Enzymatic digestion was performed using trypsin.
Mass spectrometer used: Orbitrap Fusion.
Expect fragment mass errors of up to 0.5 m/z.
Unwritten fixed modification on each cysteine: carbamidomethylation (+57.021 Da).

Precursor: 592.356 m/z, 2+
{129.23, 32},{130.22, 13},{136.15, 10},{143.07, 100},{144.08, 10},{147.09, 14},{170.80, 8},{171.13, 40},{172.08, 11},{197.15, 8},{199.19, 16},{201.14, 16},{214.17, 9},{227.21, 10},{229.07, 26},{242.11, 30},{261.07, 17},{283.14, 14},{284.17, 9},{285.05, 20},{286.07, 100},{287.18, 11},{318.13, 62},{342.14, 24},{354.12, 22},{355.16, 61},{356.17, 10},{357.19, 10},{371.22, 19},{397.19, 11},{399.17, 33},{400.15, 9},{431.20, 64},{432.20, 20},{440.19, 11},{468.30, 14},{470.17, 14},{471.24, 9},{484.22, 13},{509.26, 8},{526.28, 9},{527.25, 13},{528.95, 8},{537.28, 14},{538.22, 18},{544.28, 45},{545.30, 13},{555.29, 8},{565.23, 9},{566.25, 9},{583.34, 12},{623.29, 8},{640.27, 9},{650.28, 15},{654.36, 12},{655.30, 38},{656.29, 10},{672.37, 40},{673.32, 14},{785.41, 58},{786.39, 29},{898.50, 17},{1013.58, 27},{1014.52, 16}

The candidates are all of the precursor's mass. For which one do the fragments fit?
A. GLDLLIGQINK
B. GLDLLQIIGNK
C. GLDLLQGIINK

Best fit: B
Matched b and y ion counts: 9 for A, 13 for B and 11 for C.

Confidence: 99%
Labelled peaks: 143.07: a2, 147.09: y1, 171.13: b2, 261.07: y2, 286.07: b3, 318.13: y3, 371.22: a4, 399.17: b4, 400.15: b4 13C, 431.20: y4, 432.20: y4 13C, 484.22: a5, 527.25: y5-NH3, 544.28: y5, 545.30: y5 13C, 583.34: p-H2O^2+, 623.29: b6-NH3, 640.27: b6, 655.30: y6-NH3, 656.29: y6-NH3 13C, 672.37: y6, 673.32: y6 13C, 785.41: y7, 786.39: y7 13C, 898.50: y8, 1013.58: y9, 1014.52: y9 13C